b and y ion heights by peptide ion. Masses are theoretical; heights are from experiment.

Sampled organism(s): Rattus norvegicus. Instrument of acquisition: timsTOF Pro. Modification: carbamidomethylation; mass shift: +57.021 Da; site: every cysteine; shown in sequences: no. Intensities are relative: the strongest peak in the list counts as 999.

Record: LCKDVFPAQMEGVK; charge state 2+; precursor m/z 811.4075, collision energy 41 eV
274.122 710 b2
303.203 999 y3
402.217 544 b3
432.245 100 y4
517.244 721 b4
563.286 577 y5
616.312 955 b5
763.381 744 b6
859.434 566 y8
860.433 666 b7
1006.503 855 y9
1220.598 222 y11

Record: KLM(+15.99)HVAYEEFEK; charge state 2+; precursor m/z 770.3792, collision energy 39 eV
423.224 999 y3
526.281 831 b4
696.386 589 b6
915.409 747 y7
988.492 558 b8
1151.537 473 y9
1393.646 579 b11

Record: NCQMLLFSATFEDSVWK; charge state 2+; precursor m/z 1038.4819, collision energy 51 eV
275.081 475 b2
333.192 643 y2
403.139 999 b3
432.261 633 y3
519.293 673 y4
534.180 633 b4
634.320 524 y5
647.264 336 b5
760.348 574 b6
763.362 267 y6
907.416 524 b7
910.430 742 y7
1011.478 524 y8
1082.515 475 y9
1169.547 435 y10
1316.616 109 y11
1429.700 485 y12

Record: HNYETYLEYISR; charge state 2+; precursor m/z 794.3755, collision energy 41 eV
252.109 999 b2
538.298 306 y4
544.215 738 b4
780.425 675 y6
808.326 189 b6
943.488 432 y7
1050.453 432 b8
1173.579 495 y9
1336.642 378 y10

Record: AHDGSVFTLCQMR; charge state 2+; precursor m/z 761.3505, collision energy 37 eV
306.159 999 y2
324.130 558 b3
434.218 105 y3
468.184 895 b5
567.252 256 b6
594.249 558 y4
707.333 256 y5
714.321 511 b7
808.380 546 y6
815.368 349 b8
928.452 372 b9
955.449 837 y7
1054.517 848 y8
1141.549 441 y9
1198.571 372 y10
1313.598 732 y11